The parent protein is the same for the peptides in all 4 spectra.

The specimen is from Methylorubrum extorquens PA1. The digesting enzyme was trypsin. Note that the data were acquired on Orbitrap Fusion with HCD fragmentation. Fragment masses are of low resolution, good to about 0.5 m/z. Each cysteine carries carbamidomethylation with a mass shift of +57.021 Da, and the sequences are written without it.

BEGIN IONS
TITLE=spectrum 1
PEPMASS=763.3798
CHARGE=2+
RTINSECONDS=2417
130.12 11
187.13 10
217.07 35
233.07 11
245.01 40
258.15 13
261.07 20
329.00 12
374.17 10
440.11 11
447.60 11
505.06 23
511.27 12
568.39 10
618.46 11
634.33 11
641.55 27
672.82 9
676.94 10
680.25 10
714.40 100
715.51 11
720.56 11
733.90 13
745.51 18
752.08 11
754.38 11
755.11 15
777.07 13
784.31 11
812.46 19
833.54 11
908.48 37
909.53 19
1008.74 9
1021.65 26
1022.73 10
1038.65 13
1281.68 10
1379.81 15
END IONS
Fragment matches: 374.17 y3, 714.40 y6, 908.48 y8, 1021.65 y9, 1281.68 y11, 641.55 y11²⁺, 245.01 b2, 618.46 b5, 812.46 b7, 909.53 b8, 1038.65 b9, 1379.81 b12, 130.12 y1-NH3, 258.15 y2-NH3, 833.54 y7-H2O, 217.07 a2, 754.38 parent-H2O²⁺, 715.51 y6 isotope, 1022.73 y9 isotope
Proposed peptide: MLMEIGHPENVQK - 99%

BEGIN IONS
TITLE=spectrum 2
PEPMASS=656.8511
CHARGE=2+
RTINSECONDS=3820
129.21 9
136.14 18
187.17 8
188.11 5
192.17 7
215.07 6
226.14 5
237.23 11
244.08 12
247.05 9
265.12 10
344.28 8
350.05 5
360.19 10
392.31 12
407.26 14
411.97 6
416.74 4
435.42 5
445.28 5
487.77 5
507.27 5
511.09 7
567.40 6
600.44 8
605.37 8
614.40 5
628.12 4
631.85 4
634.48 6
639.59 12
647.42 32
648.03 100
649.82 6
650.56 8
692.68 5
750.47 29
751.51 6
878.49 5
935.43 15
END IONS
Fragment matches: 244.08 y2, 407.26 y3, 750.47 y6, 935.43 y8, 265.12 b2, 435.42 b4, 129.21 y1-H2O, 226.14 y2-H2O, 247.05 b2-H2O, 360.19 b3-H2O, 237.23 a2, 648.03 parent-H2O²⁺, 751.51 y6 isotope
Proposed peptide: YTIGQPFVYPK - 99%

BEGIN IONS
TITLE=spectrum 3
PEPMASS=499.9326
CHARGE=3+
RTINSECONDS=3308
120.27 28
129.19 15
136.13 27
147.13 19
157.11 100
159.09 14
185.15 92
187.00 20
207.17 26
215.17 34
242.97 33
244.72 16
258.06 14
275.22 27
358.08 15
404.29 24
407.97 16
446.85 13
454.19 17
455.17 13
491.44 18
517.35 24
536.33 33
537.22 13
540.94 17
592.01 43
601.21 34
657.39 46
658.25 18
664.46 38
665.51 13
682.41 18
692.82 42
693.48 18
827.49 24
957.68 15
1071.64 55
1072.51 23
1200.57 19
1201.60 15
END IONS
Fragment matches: 147.13 y1, 275.22 y2, 404.29 y3, 517.35 y4, 664.46 y5, 827.49 y6, 1071.64 y8, 536.33 y8²⁺, 358.08 y8³⁺, 1200.57 y9, 601.21 y9²⁺, 657.39 y10²⁺, 692.82 y11²⁺, 185.15 b2, 491.44 b8²⁺, 592.01 y9-H2O²⁺, 157.11 a2, 120.27 immonium F, 136.13 immonium Y, 665.51 y5 isotope, 1072.51 y8 isotope, 1201.60 y9 isotope
Proposed peptide: IALEDEYFIEKK - 99%

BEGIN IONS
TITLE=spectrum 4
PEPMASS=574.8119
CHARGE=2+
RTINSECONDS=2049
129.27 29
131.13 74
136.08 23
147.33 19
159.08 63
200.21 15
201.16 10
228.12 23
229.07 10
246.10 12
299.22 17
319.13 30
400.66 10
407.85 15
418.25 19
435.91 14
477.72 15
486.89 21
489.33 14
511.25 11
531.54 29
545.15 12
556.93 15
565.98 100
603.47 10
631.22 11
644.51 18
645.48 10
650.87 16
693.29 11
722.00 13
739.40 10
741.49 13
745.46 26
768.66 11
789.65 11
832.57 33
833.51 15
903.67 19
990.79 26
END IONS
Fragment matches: 147.33 y1, 319.13 y3, 418.25 y4, 644.51 y6, 745.46 y7, 832.57 y8, 903.67 y9, 990.79 y10, 159.08 b2, 246.10 b3, 129.27 y1-H2O, 228.12 b3-H2O, 299.22 b4-H2O, 131.13 a2, 531.54 y5 or y11²⁺, 565.98 parent-H2O²⁺, 833.51 y8 isotope
Proposed peptide: SASASTIIVGDK - 99%

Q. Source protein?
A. Citrate synthase (gltA, A0A1S1NWJ6).

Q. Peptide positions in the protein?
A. SASASTIIVGDK (2-13), YTIGQPFVYPK (179-189), MLMEIGHPENVQK (275-287), IALEDEYFIEKK (346-357).

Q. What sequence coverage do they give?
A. They cover 11% of the protein, 48 of its 429 residues.